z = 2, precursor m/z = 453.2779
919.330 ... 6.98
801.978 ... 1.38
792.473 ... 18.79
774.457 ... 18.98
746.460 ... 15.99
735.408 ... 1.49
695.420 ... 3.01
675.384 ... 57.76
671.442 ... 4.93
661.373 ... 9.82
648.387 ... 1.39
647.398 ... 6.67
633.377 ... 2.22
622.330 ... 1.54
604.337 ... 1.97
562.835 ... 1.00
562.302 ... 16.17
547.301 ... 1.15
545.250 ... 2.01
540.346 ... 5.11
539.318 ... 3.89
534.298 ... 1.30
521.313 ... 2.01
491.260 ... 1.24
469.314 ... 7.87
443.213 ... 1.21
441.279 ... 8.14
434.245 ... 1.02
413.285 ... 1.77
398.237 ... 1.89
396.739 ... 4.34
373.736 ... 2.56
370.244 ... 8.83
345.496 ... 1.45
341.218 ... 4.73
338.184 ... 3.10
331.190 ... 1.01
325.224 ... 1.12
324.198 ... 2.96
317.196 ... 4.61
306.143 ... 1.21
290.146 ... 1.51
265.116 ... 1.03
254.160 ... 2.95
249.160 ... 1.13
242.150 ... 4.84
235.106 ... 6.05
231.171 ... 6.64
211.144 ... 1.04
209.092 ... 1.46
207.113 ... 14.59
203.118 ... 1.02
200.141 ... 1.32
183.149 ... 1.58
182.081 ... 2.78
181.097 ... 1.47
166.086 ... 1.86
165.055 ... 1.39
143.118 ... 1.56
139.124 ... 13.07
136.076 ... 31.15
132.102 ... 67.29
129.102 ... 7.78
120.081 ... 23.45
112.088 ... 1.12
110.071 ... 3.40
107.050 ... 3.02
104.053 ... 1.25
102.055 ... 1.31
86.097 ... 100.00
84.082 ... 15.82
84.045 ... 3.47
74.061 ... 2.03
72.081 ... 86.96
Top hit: AYAKGALVL (secure, 99%)
Elemental formula: C43H72N10O11 | Calculated mass: 904.5382 Da | Intensity explained: 71% | Backbone bonds with an ion: 7 of 8 | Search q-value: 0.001 | From protein: Glycogenin-1 (GYG1, P46976) | Protein's organism: Homo sapiens
Peak assignments:
immonium V 72.081
immonium K-NH3 84.082
immonium L/I 86.097
y1 132.102
immonium Y 136.076
int(AK) 200.141
a2 207.113
y2 231.171
b2 235.106
int(GAL) 242.150
b3 306.143
int(GALV) 341.218
int(KGAL) 370.244
b4 434.245
b5 491.260
b6 562.302
y7 671.442
b7 675.384
a8 746.460
b8 774.457

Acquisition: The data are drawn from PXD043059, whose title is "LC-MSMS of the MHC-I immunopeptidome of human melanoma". Biological source: Homo sapiens. Experimental condition: extract: MHC class I immunoprecipitated peptides. The experiment did not involve protease digestion of the sample. The data come from orbitrap.